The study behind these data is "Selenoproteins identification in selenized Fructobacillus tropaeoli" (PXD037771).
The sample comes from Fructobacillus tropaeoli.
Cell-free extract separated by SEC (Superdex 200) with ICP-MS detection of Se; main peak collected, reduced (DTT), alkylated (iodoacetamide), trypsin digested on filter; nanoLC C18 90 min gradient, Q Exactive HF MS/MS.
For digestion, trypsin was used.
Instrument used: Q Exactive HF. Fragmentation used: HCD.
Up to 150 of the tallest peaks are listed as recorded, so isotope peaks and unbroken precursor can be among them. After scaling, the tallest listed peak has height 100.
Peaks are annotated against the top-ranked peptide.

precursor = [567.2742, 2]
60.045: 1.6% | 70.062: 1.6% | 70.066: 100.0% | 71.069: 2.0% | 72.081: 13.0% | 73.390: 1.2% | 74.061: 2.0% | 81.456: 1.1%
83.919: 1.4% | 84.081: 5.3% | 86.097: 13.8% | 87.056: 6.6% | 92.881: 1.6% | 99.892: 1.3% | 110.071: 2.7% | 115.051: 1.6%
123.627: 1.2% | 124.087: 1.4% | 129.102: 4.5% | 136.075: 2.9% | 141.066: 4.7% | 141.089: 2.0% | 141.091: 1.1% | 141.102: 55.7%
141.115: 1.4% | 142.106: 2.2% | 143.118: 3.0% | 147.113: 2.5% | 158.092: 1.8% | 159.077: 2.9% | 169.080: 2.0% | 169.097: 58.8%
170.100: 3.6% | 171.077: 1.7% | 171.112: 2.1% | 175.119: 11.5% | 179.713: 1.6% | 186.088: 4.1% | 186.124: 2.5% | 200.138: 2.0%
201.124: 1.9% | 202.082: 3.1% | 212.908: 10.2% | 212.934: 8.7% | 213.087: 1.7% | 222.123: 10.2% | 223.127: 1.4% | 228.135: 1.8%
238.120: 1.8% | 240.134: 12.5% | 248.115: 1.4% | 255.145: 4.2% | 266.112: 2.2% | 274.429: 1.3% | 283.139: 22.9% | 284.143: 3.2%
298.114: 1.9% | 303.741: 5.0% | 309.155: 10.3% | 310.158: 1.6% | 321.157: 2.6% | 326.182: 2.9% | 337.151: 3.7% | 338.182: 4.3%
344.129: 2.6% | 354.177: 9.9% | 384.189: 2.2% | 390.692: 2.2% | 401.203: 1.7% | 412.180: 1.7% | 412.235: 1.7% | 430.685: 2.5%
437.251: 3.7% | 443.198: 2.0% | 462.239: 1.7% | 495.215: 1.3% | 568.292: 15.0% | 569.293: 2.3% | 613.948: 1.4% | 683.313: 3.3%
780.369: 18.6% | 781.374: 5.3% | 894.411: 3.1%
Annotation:
70.066,immonium P
71.069,immonium P isotope
72.081,immonium V
87.056,immonium N
136.075,immonium Y
141.102,a2
142.106,a2 isotope
158.092,y1-NH3
169.097,b2
170.100,b2 isotope
175.119,y1
186.088,internal AN
213.087,internal PD
222.123,b3-H2O
223.127,b3-H2O isotope
240.134,b3
283.139,internal PAN
284.143,internal PAN isotope
321.157,y2-NH3
326.182,a4
337.151,b4-NH3
338.182,y2
344.129,internal PDM
354.177,b4
390.692,y6++
437.251,y3
443.198,internal PDMV
683.313,y5
780.369,y6
781.374,y6 isotope
894.411,y7
Suggested sequence: APANPDMVYR (prob. 99%)
Elemental formula: C49H76N14O15S
Theoretical neutral mass: 1132.5335 Da
Error: +0.3 ppm
Intensity explained: 70%
Backbone bonds with an ion: 7 of 9